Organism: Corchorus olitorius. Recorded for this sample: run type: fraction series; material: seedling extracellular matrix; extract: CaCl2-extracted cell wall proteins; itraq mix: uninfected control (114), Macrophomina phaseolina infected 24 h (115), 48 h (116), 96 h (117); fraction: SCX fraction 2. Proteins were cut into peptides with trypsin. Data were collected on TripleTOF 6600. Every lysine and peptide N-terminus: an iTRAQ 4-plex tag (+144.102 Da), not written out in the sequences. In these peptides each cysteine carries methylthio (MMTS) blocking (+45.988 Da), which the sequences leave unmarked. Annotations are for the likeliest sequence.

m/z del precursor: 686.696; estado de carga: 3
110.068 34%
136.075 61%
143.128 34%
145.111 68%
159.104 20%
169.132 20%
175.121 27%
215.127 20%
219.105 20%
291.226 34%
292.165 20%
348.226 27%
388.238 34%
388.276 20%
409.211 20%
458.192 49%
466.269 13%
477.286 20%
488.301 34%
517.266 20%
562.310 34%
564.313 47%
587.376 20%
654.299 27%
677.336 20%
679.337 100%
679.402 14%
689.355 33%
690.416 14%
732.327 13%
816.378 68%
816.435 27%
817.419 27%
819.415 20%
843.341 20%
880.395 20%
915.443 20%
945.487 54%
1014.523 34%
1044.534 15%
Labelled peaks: 110.068 H immonium, 145.111 cleaved tag, 458.192 int. VNED, 477.286 y3, 488.301 b3, 564.313 y4, 587.376 b4, 679.337 y5, 945.487 b7, 1014.523 y8, 1044.534 b8
Candidates, best first:
#1 FPVVNEDVVVHDSEGK (90%)
Mods: only the fixed ones
Elemental formula: C86[13C]6H144N22[15N]2O29
Cleavages seen: 7 of 15
Observed mass: 2057.066 Da
Order not shown by the fragments: F1-V3, N5-D7, V9-H11, E14-K16